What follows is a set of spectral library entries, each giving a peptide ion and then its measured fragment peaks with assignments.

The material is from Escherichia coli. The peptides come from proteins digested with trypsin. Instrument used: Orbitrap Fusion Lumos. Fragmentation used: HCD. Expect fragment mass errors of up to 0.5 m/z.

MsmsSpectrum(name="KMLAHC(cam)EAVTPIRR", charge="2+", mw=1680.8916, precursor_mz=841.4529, mz_values=[129.2, 175.1, 234.2, 298.2, 373.3, 412.3, 413.3, 444.4, 524.3, 553.3, 581.3, 598.4, 611.3, 620.0, 625.4, 642.5, 655.5, 711.9, 728.5, 741.2, 763.2, 777.5, 795.6, 796.4, 797.5, 811.2, 812.6, 819.5, 823.5, 824.4, 832.4, 833.0, 833.7, 870.4, 924.5, 941.4, 1041.6, 1084.6, 1101.8, 1221.7], intensity_values=[34, 100, 19, 27, 15, 55, 40, 17, 17, 19, 31, 13, 18, 32, 17, 14, 19, 25, 15, 16, 27, 46, 17, 25, 13, 26, 18, 52, 21, 22, 14, 70, 35, 16, 13, 14, 13, 28, 15, 18], assignment=["", "y1", "", "", "b3", "", "", "y3 or b4", "y4-NH3", "a5", "b5", "", "", "y10^2+ or b11^2+", "y5-NH3", "y5", "y11^2+", "y12^2+", "", "b6", "", "y13^2+", "", "", "", "", "y7", "", "", "", "p-H2O^2+", "", "", "b7", "b8-NH3 or y8-NH3", "b8 or y8", "", "y9-NH3", "y9", "y10-NH3 or b11-NH3"])
Confidence: very strong, 99%

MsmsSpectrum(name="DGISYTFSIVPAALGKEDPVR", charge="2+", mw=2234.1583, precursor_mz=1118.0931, mz_values=[120.2, 129.3, 136.2, 175.3, 185.3, 201.3, 216.3, 240.3, 258.2, 284.3, 286.3, 291.2, 327.3, 329.3, 330.3, 334.3, 352.3, 353.3, 354.3, 355.3, 371.3, 372.3, 373.3, 403.3, 405.2, 431.3, 481.3, 486.4, 506.3, 782.5, 800.5, 1152.7, 1153.7, 1154.7, 1251.8, 1252.8, 1364.9, 1365.9, 1451.9, 1452.9], intensity_values=[7, 9, 14, 16, 8, 8, 21, 9, 9, 11, 12, 7, 8, 9, 9, 10, 8, 8, 7, 18, 100, 20, 12, 7, 9, 7, 8, 10, 7, 7, 9, 80, 47, 11, 27, 18, 9, 7, 11, 11], assignment=["F immonium", "", "Y immonium", "y1", "", "", "", "", "a3", "", "b3", "", "", "", "", "", "", "y3-H2O", "", "b4-H2O", "y3", "y3 13C", "b4", "", "", "", "", "y4", "", "y7-H2O", "y7", "y11", "y11 13C", "", "y12", "y12 13C", "y13", "y13 13C", "y14", "y14 13C"])
Confidence: strong, 90%

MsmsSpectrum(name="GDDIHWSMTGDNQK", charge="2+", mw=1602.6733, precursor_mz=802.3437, mz_values=[110.3, 129.1, 130.1, 147.1, 152.0, 170.1, 173.1, 175.2, 219.2, 230.1, 248.3, 258.2, 288.2, 296.2, 312.2, 324.2, 329.3, 330.2, 355.2, 359.2, 389.3, 415.3, 425.3, 426.3, 443.3, 444.2, 510.3, 538.3, 539.3, 557.4, 561.3, 602.5, 662.4, 724.3, 758.5, 784.5, 793.4, 880.4, 1066.5, 1203.6], intensity_values=[45, 100, 57, 61, 37, 33, 53, 45, 34, 36, 31, 65, 65, 36, 56, 49, 31, 88, 42, 39, 39, 36, 55, 36, 70, 45, 83, 98, 34, 42, 33, 56, 37, 51, 44, 33, 66, 75, 60, 38], assignment=["H immonium", "y1-H2O", "", "y1", "", "", "b2", "", "", "", "", "", "b3", "", "", "", "", "", "", "", "y3", "", "", "", "", "", "a5", "b5", "b5 13C", "", "y5", "y10^2+", "y6", "b6", "", "", "", "y8", "y9", "y10"])
Confidence: very strong, 99%